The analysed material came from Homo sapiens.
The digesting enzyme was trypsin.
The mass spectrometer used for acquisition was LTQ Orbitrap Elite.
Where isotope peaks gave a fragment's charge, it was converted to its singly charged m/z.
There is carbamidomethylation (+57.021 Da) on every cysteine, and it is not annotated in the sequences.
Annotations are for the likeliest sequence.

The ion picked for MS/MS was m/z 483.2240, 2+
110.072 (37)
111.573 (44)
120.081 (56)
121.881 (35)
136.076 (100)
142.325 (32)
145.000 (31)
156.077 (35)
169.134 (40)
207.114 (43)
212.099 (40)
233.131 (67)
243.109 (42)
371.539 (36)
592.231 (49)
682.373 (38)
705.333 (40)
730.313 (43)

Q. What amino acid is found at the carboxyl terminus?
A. Histidine (H)

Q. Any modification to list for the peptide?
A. Yes. Modification entry: oxidation on M1.

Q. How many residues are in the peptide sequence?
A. 8 residues.

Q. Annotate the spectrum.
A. 156.077 -> y1+ | 243.109 -> y2+ | 592.231 -> y5+ | 705.333 -> y6+ | 233.131 -> a2+ | 110.072 -> immonium H | 120.081 -> immonium F

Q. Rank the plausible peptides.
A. M[Oxidation]LLSDFSH
Estimated probability: 0.99

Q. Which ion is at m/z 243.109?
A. The m/z 243.109 peak is y2+, meaning the last 2 residues (SH), charge 1+.

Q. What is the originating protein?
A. Regulator of nonsense transcripts 2 (UPF2, Q9HAU5), residues 690 to 697.

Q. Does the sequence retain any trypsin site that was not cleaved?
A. None.